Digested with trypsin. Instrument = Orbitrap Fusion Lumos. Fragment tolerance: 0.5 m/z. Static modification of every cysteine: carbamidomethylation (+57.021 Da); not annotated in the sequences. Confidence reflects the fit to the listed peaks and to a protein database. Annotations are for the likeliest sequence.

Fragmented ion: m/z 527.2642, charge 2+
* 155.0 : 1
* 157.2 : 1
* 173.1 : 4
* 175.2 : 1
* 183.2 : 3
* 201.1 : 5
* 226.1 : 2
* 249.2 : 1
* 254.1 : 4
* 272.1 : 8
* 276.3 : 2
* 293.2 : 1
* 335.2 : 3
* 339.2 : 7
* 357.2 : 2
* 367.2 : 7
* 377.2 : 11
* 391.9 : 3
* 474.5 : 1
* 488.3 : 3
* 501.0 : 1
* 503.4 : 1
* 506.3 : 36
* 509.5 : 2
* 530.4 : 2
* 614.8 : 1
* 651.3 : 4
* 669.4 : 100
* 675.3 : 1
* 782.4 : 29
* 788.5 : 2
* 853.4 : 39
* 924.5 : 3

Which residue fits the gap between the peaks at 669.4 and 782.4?
For a gap of 113.0, the match is leucine or isoleucine (L/I), with residue mass 113.1.

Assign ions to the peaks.
175.2 = y1 +R, 377.2 = y3 +TT, 506.3 = y4 +E, 669.4 = y5 +Y, 335.2 = y5 2+, 782.4 = y6 +L, 391.9 = y6 2+, 853.4 = y7 +A, 924.5 = y8 +A, 201.1 = b2 +EA, 272.1 = b3 +A, 157.2 = y1-H2O, 488.3 = y4-H2O, 651.3 = y5-H2O, 183.2 = b2-H2O, 254.1 = b3-H2O, 367.2 = b4-H2O, 530.4 = b5-H2O, 173.1 = a2

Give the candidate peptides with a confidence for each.
1. EAALYETTR - 99%

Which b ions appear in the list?
b2 and b3.

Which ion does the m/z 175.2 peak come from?
m/z 175.2, ion y1, the last residue (R), charge 1+.

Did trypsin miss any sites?
No missed sites.